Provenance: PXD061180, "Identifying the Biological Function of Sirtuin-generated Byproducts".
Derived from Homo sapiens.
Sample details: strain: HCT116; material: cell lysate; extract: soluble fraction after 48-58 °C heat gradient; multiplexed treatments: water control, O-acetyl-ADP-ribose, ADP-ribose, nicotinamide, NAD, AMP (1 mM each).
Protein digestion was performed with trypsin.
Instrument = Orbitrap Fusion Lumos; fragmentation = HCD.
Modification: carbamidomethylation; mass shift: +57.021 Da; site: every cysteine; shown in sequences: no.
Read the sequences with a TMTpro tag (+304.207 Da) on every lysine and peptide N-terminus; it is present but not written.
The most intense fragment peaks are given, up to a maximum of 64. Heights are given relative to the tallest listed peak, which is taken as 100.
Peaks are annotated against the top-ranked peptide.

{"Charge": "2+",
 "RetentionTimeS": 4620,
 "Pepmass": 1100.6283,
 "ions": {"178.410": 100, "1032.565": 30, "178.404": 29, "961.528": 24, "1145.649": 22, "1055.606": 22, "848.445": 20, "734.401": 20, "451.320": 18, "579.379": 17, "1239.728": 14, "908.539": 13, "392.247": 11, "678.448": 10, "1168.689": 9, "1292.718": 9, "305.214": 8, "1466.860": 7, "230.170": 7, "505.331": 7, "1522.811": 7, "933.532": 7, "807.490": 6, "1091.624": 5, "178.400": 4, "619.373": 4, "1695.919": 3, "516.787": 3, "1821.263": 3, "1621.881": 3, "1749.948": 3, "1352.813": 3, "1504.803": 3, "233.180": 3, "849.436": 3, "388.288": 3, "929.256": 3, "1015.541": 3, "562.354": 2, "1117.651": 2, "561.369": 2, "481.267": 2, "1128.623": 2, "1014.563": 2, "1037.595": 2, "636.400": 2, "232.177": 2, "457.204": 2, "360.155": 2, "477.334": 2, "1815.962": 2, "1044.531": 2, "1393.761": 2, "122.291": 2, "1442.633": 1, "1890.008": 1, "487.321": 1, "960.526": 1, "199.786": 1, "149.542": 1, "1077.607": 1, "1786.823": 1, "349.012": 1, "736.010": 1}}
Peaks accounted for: 451.32 y1 +K, 579.38 y2 +Q, 678.45 y3 +V, 807.49 y4 +E, 908.54 y5 +T, 1055.61 y6 +F, 1168.69 y7 +I, 1239.73 y8 +A, 1352.81 y9 +I, 1466.86 y10 +N, 1695.92 y12 +ND, 392.25 b1 +S, 505.33 b2 +I, 619.37 b3 +N, 734.40 b4 +D, 848.45 b5 +N, 961.53 b6 +I, 1032.57 b7 +A, 1145.65 b8 +I, 1292.72 b9 +F, 1393.76 b10 +T, 1522.81 b11 +E, 1621.88 b12 +V, 1749.95 b13 +Q, 561.37 y2-H2O, 562.35 y2-NH3, 1037.60 y6-H2O, 487.32 b2-H2O, 1014.56 b7-H2O, 1015.54 b7-NH3, 1128.62 b8-NH3, 1504.80 b11-H2O, 477.33 a2, 933.53 a6, 1117.65 a8, 1091.62 parent-H2O²⁺, 457.20 INDN internal, 305.21 cleaved tag
Top candidate: SINDNIAIFTEVQK
Probability: 99%
Modifications: only the fixed ones | Chemical formula: C86[13C]14H164N20[15N]4O30 | Theoretical neutral mass: 2199.2396 Da | Error: +1.1 ppm | Intensity explained: 64% | Bond coverage: 13 of 13 | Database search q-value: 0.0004 | Source protein: Cytoskeleton-associated protein 4 (CKAP4, Q07065) | Location: 247-260 | Protein's organism: Homo sapiens